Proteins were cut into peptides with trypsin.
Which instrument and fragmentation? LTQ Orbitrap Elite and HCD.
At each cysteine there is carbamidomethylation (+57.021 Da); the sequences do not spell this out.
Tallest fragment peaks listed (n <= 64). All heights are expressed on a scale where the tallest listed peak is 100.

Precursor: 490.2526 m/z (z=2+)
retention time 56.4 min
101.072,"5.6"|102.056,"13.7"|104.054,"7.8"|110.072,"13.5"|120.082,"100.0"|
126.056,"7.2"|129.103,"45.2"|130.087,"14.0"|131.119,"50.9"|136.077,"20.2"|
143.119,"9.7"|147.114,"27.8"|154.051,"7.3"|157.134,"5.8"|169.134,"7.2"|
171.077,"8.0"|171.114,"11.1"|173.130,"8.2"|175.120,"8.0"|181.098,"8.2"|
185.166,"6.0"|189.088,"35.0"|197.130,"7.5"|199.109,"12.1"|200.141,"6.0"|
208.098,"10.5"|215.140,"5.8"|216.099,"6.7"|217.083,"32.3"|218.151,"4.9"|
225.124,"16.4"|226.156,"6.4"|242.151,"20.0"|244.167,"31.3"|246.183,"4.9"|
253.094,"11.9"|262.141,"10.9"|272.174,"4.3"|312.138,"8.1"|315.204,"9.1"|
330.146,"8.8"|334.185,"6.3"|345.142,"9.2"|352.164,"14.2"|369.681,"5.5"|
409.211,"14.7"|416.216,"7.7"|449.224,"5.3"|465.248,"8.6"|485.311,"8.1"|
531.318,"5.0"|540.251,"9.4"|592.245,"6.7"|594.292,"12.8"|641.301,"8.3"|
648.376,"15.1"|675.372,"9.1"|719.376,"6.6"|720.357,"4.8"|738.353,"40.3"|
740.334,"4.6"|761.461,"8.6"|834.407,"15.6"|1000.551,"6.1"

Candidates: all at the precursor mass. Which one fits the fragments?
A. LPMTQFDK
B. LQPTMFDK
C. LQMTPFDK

B. Tally of matched b and y ions: 3 for A, 8 for B and 6 for C.

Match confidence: 99%
Fragment ions: [(120.082, "imm(F)"), (129.103, "y1-H2O"), (738.353, "y6"), (147.114, "y1"), (242.151, "b2"), (225.124, "b2-NH3"), (409.211, "y3"), (130.087, "y1-NH3"), (262.141, "y2"), (540.251, "y4"), (641.301, "y5"), (104.054, "imm(M)"), (592.245, "int(PTMFD)"), (101.072, "imm(Q)"), (369.681, "y6++")]
Likely also present: HDVIEPVSQEIAK/3 at m/z 488.93, with y2 218.151, b2 253.094, b3 352.164, b4 465.248, b5 594.292, y6 675.372